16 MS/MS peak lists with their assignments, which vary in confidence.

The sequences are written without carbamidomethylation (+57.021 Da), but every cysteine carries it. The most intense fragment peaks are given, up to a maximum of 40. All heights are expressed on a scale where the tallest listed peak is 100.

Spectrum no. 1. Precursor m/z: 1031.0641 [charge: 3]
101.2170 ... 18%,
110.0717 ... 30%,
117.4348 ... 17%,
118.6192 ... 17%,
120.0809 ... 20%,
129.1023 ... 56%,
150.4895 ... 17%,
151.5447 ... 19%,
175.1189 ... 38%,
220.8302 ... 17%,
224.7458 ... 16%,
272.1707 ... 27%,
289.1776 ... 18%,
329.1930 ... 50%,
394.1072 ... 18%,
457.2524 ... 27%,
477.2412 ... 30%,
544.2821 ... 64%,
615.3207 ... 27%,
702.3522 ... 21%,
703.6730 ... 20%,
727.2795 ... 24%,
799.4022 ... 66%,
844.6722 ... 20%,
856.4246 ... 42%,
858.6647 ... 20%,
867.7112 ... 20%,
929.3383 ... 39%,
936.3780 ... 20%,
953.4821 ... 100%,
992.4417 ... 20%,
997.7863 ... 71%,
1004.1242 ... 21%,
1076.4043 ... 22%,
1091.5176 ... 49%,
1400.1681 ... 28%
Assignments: -
Interpretation: no confident match

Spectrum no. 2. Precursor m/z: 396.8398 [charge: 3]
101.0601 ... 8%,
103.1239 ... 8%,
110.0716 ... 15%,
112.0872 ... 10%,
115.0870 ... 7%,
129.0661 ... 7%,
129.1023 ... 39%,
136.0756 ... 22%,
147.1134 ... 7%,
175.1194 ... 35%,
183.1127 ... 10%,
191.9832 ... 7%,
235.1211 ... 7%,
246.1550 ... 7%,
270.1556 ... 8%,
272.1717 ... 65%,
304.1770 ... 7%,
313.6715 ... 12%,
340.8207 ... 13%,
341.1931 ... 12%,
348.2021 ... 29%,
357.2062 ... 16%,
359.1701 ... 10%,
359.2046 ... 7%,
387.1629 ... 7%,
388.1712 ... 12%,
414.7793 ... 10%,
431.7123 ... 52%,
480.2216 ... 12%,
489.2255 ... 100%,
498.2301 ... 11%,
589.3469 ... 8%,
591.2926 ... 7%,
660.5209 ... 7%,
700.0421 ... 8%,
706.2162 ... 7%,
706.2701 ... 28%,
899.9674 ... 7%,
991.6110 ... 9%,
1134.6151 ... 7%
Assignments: 175.12 [y1], 272.17 [y2], 341.19 [y3-H3PO4], 591.29 [y5-H3PO4], 431.71 [y7-H3PO4++], 489.23 [y8-H3PO4++], 359.17 [internal-RDS], 387.16 [internal-DRD], 112.09 [imm. R-NH3], 136.08 [imm. Y]
Interpretation: IDRDSYS[Phospho]PR
Reliability: 0.75
Could also be: IDRDS[Phospho]YSPR [0.25]
The fragments leave the site open.
Species: Homo sapiens

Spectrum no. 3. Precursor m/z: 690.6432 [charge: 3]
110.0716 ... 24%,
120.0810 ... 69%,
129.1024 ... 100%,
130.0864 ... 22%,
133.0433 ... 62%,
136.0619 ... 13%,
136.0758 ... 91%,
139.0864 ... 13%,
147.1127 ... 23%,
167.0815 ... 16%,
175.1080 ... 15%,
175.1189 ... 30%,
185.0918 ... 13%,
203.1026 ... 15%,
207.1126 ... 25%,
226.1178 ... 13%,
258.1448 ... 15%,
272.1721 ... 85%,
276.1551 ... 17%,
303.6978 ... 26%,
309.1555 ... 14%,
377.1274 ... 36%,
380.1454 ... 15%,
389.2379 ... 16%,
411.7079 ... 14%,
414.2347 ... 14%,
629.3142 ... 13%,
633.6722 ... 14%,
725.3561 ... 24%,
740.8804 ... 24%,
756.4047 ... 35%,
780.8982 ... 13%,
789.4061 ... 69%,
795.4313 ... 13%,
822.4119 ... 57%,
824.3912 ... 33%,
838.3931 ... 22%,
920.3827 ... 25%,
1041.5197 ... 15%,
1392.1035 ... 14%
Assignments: -
Interpretation: no reliable match

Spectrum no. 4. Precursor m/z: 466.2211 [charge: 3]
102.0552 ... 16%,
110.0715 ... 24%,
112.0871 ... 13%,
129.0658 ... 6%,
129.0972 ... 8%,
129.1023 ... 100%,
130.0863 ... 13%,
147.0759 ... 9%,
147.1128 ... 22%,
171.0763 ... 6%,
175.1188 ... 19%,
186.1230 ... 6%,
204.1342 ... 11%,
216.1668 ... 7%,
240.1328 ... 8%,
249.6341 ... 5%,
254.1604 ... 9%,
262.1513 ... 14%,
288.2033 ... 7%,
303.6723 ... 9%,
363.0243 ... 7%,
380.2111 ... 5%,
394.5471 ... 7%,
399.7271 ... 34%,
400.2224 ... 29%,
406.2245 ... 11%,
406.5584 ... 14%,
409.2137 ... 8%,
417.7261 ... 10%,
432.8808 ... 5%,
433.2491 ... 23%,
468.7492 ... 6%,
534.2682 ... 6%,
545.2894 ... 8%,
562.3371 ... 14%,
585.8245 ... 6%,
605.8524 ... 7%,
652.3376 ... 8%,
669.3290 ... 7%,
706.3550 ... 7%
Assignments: -
Interpretation: no confident match

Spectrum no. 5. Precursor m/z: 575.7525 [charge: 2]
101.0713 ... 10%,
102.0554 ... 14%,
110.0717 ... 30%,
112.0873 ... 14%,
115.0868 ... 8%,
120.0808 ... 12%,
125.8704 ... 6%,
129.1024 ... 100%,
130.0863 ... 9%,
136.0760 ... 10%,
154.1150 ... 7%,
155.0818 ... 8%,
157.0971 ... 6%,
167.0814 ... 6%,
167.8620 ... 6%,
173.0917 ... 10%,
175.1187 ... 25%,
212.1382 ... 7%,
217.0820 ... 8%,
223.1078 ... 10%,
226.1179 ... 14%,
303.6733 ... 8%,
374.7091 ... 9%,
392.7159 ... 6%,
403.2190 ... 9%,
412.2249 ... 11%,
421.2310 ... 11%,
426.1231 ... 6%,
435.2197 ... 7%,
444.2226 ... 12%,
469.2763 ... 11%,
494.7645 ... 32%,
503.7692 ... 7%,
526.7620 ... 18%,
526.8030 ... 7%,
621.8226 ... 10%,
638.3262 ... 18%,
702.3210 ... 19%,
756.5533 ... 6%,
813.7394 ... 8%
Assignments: -
Interpretation: not identified

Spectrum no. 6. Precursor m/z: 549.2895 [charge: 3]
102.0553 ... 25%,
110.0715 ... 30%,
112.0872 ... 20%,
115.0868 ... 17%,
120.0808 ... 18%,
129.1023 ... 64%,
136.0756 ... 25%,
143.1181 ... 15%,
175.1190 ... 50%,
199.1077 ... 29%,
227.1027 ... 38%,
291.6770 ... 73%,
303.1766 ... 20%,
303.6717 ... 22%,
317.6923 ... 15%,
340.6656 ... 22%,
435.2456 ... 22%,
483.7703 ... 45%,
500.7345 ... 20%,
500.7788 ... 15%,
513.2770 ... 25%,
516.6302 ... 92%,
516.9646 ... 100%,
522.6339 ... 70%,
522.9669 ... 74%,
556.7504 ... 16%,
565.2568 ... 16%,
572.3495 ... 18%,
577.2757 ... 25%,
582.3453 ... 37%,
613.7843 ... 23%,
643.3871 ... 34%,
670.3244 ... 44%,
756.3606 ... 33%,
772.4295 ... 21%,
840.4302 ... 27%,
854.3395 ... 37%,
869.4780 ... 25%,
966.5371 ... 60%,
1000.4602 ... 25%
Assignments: -
Interpretation: unassigned

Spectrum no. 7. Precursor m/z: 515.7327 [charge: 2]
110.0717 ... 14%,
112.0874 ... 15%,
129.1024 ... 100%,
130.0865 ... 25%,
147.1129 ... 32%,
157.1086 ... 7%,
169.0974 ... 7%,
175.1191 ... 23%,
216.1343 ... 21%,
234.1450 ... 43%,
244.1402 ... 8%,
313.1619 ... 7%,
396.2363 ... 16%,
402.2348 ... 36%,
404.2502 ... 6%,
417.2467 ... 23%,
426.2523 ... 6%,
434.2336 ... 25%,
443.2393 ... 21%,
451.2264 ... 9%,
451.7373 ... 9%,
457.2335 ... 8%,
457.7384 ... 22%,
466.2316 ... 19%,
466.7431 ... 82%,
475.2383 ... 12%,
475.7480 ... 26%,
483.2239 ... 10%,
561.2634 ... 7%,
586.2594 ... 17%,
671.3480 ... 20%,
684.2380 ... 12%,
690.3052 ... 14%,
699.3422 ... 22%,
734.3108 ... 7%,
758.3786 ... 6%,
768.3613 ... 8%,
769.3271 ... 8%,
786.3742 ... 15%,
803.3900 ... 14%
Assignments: 147.11 [y1], 234.15 [y2], 404.25 [y4], 244.14 [b2], 684.24 [b6], 129.10 [y1-H2O], 130.09 [y1-NH3], 216.13 [y2-H2O], 313.16 [b3-H3PO4], 586.26 [b6-H3PO4], 699.34 [b7-H3PO4], 786.37 [b8-H3PO4], 466.74 [prec-H3PO4++], 112.09 [imm. R-NH3]
Interpretation: RSS[Phospho]SEGLSK
Reliability: 0.70
Could also be: RSSS[Phospho]EGLSK [0.25]; RS[Phospho]SSEGLSK [0.05]
The fragments leave the site open.
Species: Homo sapiens

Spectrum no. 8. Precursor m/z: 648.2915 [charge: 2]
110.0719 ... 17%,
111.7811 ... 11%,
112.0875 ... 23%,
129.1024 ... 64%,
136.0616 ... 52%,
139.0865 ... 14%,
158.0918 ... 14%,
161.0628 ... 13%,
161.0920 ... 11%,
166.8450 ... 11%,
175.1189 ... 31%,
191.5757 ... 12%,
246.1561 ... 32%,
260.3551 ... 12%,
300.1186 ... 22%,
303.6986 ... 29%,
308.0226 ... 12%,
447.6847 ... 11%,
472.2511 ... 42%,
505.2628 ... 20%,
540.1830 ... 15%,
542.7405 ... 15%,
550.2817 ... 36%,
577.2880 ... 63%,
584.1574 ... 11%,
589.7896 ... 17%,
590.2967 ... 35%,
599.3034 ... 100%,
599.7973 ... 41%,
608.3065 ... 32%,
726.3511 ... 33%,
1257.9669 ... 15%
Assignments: -
Interpretation: unidentified

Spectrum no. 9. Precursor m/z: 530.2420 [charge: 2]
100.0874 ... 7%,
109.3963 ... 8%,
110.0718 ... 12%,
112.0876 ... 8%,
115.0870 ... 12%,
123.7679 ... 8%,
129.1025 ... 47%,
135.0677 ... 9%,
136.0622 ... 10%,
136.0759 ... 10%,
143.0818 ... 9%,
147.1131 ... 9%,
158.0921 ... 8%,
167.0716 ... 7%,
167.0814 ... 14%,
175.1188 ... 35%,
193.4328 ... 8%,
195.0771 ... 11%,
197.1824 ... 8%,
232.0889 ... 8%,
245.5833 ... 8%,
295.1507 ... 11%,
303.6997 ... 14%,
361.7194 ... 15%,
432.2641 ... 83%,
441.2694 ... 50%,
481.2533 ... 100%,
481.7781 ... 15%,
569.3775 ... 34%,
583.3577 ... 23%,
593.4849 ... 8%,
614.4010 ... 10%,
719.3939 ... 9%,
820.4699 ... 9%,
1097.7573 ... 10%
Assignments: -
Interpretation: unknown

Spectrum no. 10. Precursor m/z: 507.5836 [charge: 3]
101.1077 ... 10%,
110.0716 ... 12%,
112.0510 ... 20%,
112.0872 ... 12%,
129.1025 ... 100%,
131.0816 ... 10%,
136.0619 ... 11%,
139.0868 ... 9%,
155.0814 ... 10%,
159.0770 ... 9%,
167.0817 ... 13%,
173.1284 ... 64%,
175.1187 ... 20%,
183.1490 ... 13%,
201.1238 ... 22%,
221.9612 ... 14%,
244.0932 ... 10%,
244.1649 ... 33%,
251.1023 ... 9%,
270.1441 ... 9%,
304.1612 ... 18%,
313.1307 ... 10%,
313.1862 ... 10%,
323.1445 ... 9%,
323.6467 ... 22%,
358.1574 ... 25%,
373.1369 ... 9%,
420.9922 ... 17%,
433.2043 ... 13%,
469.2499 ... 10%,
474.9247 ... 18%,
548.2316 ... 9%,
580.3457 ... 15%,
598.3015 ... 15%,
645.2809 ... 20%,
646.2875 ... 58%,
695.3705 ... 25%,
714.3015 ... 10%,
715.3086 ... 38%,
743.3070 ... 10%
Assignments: -
Interpretation: none found

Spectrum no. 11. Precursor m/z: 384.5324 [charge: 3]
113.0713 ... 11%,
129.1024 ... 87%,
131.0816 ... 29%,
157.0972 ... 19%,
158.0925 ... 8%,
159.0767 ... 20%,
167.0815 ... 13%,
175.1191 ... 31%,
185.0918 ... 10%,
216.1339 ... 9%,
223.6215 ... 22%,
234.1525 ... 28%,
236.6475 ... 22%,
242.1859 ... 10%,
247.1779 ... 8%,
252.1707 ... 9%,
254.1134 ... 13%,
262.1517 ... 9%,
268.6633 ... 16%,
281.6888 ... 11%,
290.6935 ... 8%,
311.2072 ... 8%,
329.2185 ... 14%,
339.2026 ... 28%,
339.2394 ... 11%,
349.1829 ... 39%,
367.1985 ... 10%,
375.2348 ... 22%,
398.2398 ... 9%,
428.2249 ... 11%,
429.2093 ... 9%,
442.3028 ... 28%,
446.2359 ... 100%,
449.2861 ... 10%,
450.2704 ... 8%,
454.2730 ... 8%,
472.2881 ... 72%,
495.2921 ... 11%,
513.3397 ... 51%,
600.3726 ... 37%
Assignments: 175.12 [y1], 375.23 [y3], 472.29 [y4], 236.65 [y4++], 216.13 [b2], 329.22 [b3], 158.09 [y1-NH3], 454.27 [y4-H2O], 311.21 [b3-H2O], 398.24 [b4-H3PO4], 495.29 [b5-H3PO4]
Interpretation: SKLS[Phospho]PSPSLR
Reliability: 0.80
Could also be: LKLSPS[Phospho]PSSR [0.05]
More than one peptide fits the precursor and some of the fragments.

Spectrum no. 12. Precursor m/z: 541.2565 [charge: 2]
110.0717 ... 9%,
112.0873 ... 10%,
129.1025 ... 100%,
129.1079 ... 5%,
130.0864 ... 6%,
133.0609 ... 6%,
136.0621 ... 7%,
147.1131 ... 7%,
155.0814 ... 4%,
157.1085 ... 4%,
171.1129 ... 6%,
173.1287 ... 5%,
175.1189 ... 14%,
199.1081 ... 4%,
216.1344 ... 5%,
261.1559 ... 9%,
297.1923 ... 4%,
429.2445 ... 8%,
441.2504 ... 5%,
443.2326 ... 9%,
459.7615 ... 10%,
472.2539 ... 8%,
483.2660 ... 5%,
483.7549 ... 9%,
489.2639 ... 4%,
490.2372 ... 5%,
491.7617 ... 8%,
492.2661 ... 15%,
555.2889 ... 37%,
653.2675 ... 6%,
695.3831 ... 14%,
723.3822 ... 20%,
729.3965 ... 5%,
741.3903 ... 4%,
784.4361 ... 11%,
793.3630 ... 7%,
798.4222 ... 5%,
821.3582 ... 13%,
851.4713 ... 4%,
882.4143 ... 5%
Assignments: -
Interpretation: none found

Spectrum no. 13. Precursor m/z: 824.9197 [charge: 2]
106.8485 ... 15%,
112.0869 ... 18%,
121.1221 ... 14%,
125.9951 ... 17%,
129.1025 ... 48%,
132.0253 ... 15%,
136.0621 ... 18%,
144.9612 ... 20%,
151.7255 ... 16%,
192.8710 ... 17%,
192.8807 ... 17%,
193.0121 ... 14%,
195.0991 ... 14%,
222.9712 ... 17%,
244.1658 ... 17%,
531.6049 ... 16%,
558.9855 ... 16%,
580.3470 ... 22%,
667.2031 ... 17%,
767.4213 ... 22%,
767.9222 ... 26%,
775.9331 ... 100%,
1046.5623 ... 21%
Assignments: -
Interpretation: unknown

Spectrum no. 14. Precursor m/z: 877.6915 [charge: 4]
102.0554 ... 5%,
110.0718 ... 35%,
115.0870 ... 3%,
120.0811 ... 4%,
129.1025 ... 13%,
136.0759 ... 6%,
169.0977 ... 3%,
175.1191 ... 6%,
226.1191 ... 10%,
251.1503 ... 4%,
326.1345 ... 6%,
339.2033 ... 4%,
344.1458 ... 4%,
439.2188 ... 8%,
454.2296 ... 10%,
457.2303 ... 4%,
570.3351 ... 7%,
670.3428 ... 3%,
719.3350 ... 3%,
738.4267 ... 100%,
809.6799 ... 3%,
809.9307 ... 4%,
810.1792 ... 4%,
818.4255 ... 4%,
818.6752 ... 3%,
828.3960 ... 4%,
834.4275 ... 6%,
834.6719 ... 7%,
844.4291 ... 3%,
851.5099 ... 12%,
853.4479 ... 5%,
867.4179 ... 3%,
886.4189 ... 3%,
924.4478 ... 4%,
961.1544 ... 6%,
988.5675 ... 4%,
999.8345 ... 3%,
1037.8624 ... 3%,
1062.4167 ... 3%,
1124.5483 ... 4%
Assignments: -
Interpretation: unknown

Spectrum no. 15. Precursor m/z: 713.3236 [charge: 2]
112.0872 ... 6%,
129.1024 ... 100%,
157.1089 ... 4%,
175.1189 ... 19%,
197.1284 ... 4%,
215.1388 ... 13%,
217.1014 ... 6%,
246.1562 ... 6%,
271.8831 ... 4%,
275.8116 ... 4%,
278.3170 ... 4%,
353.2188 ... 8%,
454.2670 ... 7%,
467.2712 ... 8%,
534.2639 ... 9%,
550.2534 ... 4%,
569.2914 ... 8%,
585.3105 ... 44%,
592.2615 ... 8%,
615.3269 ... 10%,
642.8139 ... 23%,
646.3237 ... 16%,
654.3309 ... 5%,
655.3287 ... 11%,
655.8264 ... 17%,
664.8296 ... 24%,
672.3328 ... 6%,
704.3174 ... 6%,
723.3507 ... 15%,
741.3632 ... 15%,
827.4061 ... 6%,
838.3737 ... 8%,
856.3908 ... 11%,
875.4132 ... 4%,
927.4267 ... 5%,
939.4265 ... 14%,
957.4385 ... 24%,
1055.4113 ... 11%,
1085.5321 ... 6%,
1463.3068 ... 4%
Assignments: 175.12 [y1], 246.16 [y2], 585.31 [y5], 1055.41 [y9], 592.26 [y10++], 157.11 [y1-H2O], 654.33 [y6-H3PO4], 741.36 [y7-H3PO4], 856.39 [y8-H3PO4], 957.44 [y9-H3PO4], 1085.53 [y10-H3PO4], 353.22 [b3-H2O], 454.27 [b4-H2O], 569.29 [b5-H2O], 215.14 [a2], 704.32 [prec-H2O++], 112.09 [imm. R-NH3]
Interpretation: ELKTDSS[Phospho]PNQAR
Reliability: 0.75
Could also be: ELKTDS[Phospho]SPNQAR [0.20]
The fragments leave the site open.
Species: Homo sapiens

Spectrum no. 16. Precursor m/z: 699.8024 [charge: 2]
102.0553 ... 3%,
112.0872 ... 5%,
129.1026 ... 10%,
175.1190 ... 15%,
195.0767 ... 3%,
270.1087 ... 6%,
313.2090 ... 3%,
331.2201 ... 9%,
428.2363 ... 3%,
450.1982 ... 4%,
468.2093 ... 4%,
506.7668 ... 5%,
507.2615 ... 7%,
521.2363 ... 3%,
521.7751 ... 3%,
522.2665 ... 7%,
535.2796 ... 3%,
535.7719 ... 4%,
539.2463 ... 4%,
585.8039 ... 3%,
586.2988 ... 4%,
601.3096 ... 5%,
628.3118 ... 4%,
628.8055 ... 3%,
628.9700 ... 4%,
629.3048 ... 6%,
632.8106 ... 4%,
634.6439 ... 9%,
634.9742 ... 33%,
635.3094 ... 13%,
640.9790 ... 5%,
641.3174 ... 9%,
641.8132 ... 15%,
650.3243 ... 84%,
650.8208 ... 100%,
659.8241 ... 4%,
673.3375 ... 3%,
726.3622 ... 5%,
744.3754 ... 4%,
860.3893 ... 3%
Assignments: -
Interpretation: no confident match

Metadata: The sample is from Homo sapiens. MS instrument: Q Exactive HF.